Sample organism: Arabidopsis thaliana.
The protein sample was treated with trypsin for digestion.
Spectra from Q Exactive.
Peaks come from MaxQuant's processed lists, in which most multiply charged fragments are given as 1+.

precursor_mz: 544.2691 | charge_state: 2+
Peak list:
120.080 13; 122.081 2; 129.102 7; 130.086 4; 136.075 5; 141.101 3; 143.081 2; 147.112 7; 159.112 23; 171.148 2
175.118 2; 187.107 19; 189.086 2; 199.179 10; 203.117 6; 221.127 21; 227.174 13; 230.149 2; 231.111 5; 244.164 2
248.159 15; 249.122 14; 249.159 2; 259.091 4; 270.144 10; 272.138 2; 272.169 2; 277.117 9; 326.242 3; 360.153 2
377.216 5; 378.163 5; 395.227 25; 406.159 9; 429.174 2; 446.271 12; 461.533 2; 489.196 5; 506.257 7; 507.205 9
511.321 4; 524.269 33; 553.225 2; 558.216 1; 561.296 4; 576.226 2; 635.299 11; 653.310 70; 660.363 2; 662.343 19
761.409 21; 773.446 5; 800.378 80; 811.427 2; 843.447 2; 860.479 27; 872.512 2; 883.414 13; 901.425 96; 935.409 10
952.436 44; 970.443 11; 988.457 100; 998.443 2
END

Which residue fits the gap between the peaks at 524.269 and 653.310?
Difference 129.041, in line with glutamate (E) (residue mass 129.043).

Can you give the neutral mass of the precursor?
In daltons, 1086.524, from (m/z − 1.00728) × 2.

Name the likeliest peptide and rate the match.
1) VSTFEEFTK	secure, 99%

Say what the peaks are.
y8+ 988.457
y7+ 901.425
y6+ 800.378
y5+ 653.310
y4+ 524.269
y3+ 395.227
a2+ 159.112
int. TF-CO 221.127
b2+ 187.107
y2+ 248.159
int. TF 249.122
y7-H2O+ 883.414
imm. F 120.080
y8-H2O+ 970.443
y5-H2O+ 635.299
b3-H2O+ 270.144
int. FE 277.117
int. FEE 406.159
int. TFEE 507.205
y1+ 147.112
y4-H2O+ 506.257
y1-H2O+ 129.102
int. TFE 378.163
y3-H2O+ 377.216
int. TF-H2O 231.111
y1-NH3+ 130.086
int. EE 259.091
y2-H2O+ 230.149
int. FEEF 553.225
int. TFE-H2O 360.153
int. ST 189.086

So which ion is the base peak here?
Ion: y8+. m/z: 988.457. Corresponds to the last 8 residues (STFEEFTK), charge 1+.

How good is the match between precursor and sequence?
Expected m/z 544.2689; deviation +0.3 ppm.

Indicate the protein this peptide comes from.
1,4-alpha-glucan-branching enzyme 3, chloroplastic/amyloplastic (SBE3, D2WL32), residues 414 to 422 (other genes whose proteins hold it: 3).